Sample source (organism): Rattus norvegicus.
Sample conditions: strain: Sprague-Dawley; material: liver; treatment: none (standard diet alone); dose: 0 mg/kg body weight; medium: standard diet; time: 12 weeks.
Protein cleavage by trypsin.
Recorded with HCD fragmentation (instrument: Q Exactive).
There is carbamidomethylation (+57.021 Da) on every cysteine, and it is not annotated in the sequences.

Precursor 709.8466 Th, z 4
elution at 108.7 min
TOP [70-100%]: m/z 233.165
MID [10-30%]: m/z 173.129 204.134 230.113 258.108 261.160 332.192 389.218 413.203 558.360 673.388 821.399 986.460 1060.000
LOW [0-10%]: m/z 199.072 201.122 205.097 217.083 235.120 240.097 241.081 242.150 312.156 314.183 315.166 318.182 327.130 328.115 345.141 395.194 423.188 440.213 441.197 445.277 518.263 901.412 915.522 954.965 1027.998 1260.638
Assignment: FIQESIFGLCPHM(+15.99)TEDNKDLIQGK (secure, 99%)
Intensity explained: 86%
Protein match: Protein disulfide-isomerase A3 (Pdia3, P11598)
Protein positions: 235-258
Protein's organism: Rattus norvegicus
Neutral mass: 2835.357 Da
Order taken from the database: F1-I2, S5-I6, G8-L9, P11-M13, T14-D16, N17-K18, G23-K24
Fragment annotation: SI-CO internal = 173.129 | ES-H2O internal = 199.072 | SI internal = 201.122 | y2 = 204.134 | FG internal = 205.097 | ES internal = 217.083 | QE-CO internal = 230.113 | a2 = 233.165 | PH internal = 235.120 | QE-H2O internal = 240.097 | IQ internal = 242.150 | QE internal = 258.108 | b2 = 261.160 | y3-H2O = 314.183 | y3-NH3 = 315.166 | IFG internal = 318.182 | QES-H2O internal = 327.130 | y3 = 332.192 | QES internal = 345.141 | b3 = 389.218 | y4 = 445.277 | b4 = 518.263 | y5 = 558.360 | y6 = 673.388 | y14²⁺ = 821.399 | y15²⁺ = 901.412 | y8 = 915.522 | y17²⁺ = 986.460 | y18-CH4SO²⁺ = 1027.998 | y18²⁺ = 1060.000 | y11 = 1260.638